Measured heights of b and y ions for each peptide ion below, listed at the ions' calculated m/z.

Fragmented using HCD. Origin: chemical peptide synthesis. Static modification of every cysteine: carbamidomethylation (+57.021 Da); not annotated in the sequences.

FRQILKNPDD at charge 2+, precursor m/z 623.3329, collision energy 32
134.045 <30> <y1>, 249.072 <80> <y2>, 304.177 <50> <b2>, 346.124 <1000> <y3>, 393.753 <30> <b6²⁺>, 432.235 <50> <b3>
450.774 <240> <b7²⁺>, 460.167 <170> <y4>, 499.301 <90> <b8²⁺>, 545.319 <140> <b4>, 556.814 <280> <b9²⁺>, 588.262 <60> <y5>
658.404 <270> <b5>, 786.498 <600> <b6>, 900.541 <820> <b7>

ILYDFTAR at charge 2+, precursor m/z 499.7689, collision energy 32
175.119 <80> <y1>, 227.175 <220> <b2>, 246.156 <20> <y2>, 347.204 <40> <y3>, 494.272 <340> <y4>, 609.299 <260> <y5>
772.362 <1000> <y6>, 885.446 <230> <y7>

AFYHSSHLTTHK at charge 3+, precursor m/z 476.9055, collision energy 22
147.113 <70> <y1>, 219.113 <190> <b2>, 300.179 <30> <y5²⁺>, 368.709 <20> <y6²⁺>, 382.176 <30> <b3>, 385.219 <20> <y3>
412.225 <20> <y7²⁺>, 415.683 <190> <b7²⁺>, 455.741 <140> <y8²⁺>, 472.225 <110> <b8²⁺>, 486.267 <140> <y4>, 519.235 <30> <b4>
522.749 <30> <b9²⁺>, 524.270 <350> <y9²⁺>, 599.351 <100> <y5>, 605.802 <1000> <y10²⁺>, 641.802 <110> <b11²⁺>, 679.336 <120> <y11²⁺>
830.358 <40> <b7>, 910.474 <30> <y8>, 1145.537 <10> <b10>

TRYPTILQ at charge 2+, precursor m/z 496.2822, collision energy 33
147.076 <1000> <y1>, 258.156 <70> <b2>, 260.160 <360> <y2>, 310.164 <40> <b5²⁺>, 366.706 <30> <b6²⁺>, 421.219 <50> <b3>
619.320 <330> <b5>, 732.404 <880> <b6>, 845.488 <550> <b7>

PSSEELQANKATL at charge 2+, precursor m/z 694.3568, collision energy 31
132.102 <80> <y1>, 185.092 <510> <b2>, 233.150 <600> <y2>, 272.124 <180> <b3>, 401.167 <440> <b4>, 432.282 <260> <y4>
530.209 <650> <b5>, 546.325 <260> <y5>, 578.286 <1000> <b11²⁺>, 617.362 <410> <y6>, 628.810 <610> <b12²⁺>, 643.293 <480> <b6>
745.420 <250> <y7>, 771.352 <450> <b7>, 842.389 <270> <b8>, 858.504 <300> <y8>, 956.432 <320> <b9>, 987.547 <200> <y9>
1084.527 <250> <b10>, 1116.589 <90> <y10>, 1155.564 <220> <b11>, 1203.622 <300> <y11>, 1290.654 <240> <y12>

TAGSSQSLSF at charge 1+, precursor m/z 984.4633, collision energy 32
173.092 <1000> <b2>, 230.114 <860> <b3>, 253.118 <820> <y2>, 317.146 <1000> <b4>, 404.178 <580> <b5>, 532.236 <660> <b6>
581.293 <220> <y5>, 619.268 <1000> <b7>, 668.325 <260> <y6>, 732.352 <300> <b8>, 755.357 <180> <y7>

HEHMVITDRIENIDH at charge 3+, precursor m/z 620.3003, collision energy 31
156.077 <1000> <y1>, 267.109 <700> <b2>, 268.108 <90> <b4²⁺>, 271.104 <280> <y2>, 317.642 <20> <b5²⁺>, 404.168 <60> <b3>
448.733 <80> <y7²⁺>, 498.231 <50> <y4>, 535.208 <70> <b4>, 556.770 <30> <y9²⁺>, 560.272 <30> <b9²⁺>, 613.312 <70> <y10²⁺>
627.273 <20> <y5>, 634.277 <60> <b5>, 662.846 <70> <y11²⁺>, 728.367 <180> <y12²⁺>, 738.357 <150> <b12²⁺>, 740.357 <40> <y6>
747.361 <30> <b6>, 794.899 <60> <b13²⁺>, 796.896 <440> <y13²⁺>, 852.412 <480> <b14²⁺>, 861.417 <150> <y14²⁺>, 896.458 <20> <y7>
963.435 <20> <b8>, 1112.533 <40> <y9>, 1225.617 <40> <y10>, 1324.686 <70> <y11>, 1455.726 <20> <y12>

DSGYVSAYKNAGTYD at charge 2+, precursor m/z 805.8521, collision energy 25
203.066 <40> <b2>, 260.088 <190> <b3>, 297.108 <540> <y2>, 398.156 <50> <y3>, 423.151 <720> <b4>, 455.177 <50> <y4>
522.219 <350> <b5>, 526.214 <30> <y5>, 594.780 <20> <y11²⁺>, 607.278 <10> <b12²⁺>, 609.251 <70> <b6>, 640.257 <80> <y6>
657.802 <70> <b13²⁺>, 680.289 <90> <b7>, 739.333 <20> <b14²⁺>, 768.352 <230> <y7>, 843.352 <70> <b8>, 931.416 <380> <y8>
1002.453 <240> <y9>, 1085.490 <50> <b10>, 1089.485 <1000> <y10>, 1156.527 <120> <b11>, 1188.553 <410> <y11>, 1213.548 <60> <b12>
1314.596 <160> <b13>, 1351.616 <10> <y12>